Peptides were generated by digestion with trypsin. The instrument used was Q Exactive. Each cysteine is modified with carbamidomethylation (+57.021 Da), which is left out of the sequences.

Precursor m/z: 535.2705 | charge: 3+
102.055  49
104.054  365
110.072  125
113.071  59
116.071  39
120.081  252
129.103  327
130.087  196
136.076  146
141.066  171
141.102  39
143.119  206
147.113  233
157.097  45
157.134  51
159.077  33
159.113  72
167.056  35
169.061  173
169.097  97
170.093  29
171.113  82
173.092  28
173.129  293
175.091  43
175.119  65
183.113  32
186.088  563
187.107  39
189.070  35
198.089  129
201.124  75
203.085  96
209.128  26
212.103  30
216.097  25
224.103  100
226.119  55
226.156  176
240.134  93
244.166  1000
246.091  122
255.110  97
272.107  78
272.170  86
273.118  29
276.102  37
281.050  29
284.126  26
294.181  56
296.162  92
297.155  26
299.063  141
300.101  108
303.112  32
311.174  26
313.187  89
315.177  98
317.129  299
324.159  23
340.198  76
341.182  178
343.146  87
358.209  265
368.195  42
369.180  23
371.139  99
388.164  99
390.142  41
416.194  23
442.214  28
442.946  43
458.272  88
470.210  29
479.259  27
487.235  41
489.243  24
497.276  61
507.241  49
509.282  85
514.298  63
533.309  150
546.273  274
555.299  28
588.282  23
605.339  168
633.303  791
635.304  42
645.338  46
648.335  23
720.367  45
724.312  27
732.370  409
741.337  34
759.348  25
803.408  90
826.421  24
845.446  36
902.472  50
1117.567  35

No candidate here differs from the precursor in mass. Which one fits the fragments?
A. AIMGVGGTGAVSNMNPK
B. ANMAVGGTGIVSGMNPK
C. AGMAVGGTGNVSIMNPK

B, namely ANMAVGGTGIVSGMNPK.

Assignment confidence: 0.99
Fragment ions: 147.113: y1, 244.166: y2, 358.209: y3, 489.243: y4, 546.273: y5, 633.303: y6, 732.370: y7, 845.446: y8, 902.472: y9, 1117.567: y12, 186.088: b2, 317.129: b3, 388.164: b4, 487.235: b5, 759.348: b9, 129.103: y1-H2O, 130.087: y1-NH3, 226.156: y2-H2O, 340.198: y3-H2O, 341.182: y3-NH3, 169.061: b2-NH3, 300.101: b3-NH3, 371.139: b4-NH3, 470.210: b5-NH3, 741.337: b9-H2O, 141.066: int GT-H2O, 143.119: int AV-CO, 157.097: int VG, 159.077: int GT, 159.113: int VS-CO, 169.097: int VS-H2O, 171.113: int AV, 175.091: int MA-CO, 187.107: int VS, 189.070: int GM, 198.089: int GGT-H2O, 203.085: int MA, 212.103: int NP, 216.097: int GGT, 246.091: int NM, 273.118: int GGTG, 276.102: int SGM, 303.112: int GMN, 343.146: int MNP, 390.142: int SGMN, 416.194: int NMAV, 104.054: imm. M
Likely co-fragmented peptide: KALSNMAIEDPAAFK, charge 3, m/z 535.95; its peaks: 294.181: y2, 514.298: b5, 533.309: y5, 645.338: b6, 648.335: y6